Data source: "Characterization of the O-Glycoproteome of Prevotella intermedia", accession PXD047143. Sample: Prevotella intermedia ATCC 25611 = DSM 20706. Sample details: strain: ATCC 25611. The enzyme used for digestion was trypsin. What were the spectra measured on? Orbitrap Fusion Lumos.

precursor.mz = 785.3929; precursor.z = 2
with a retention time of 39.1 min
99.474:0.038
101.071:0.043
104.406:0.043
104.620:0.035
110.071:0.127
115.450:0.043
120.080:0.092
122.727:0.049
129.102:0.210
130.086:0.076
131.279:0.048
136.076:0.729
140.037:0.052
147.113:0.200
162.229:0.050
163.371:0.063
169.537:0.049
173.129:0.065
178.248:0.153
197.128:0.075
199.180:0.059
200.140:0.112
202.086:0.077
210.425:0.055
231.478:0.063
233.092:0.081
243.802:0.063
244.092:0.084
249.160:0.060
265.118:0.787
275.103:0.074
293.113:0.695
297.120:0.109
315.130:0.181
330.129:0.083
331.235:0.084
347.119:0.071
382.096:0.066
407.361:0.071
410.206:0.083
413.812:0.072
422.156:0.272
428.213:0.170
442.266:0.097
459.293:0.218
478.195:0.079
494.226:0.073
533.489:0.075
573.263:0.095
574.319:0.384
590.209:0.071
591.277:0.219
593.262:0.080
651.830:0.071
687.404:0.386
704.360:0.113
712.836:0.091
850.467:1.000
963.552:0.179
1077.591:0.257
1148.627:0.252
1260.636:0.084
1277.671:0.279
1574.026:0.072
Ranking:
1. YEEANIYIDQAIK, 0.99
Modified residues: none; Chemical formula: C71H108N16O24; Monoisotopic mass: 1568.7722 Da; Mass error: -0.6 ppm; Matched intensity: 71%; Bond coverage: 10 of 12; Precursor neutral mass: 1568.771 Da
Fragment assignments: 101.071: immonium Q, 129.102: y1-H2O, 130.086: y1-NH3, 136.076: immonium Y, 147.113: y1, 244.092: int. DQ, 265.118: a2, 275.103: b2-H2O, 293.113: b2, 297.120: int. EAN-H2O, 315.130: int. EAN, 330.129: int. EEA, 331.235: y3, 422.156: b3, 428.213: int. EANI, 442.266: y4-NH3, 459.293: y4, 574.319: y5, 590.209: b5-NH3, 687.404: y6, 850.467: y7, 963.552: y8, 1077.591: y9, 1148.627: y10, 1260.636: y11-NH3, 1277.671: y11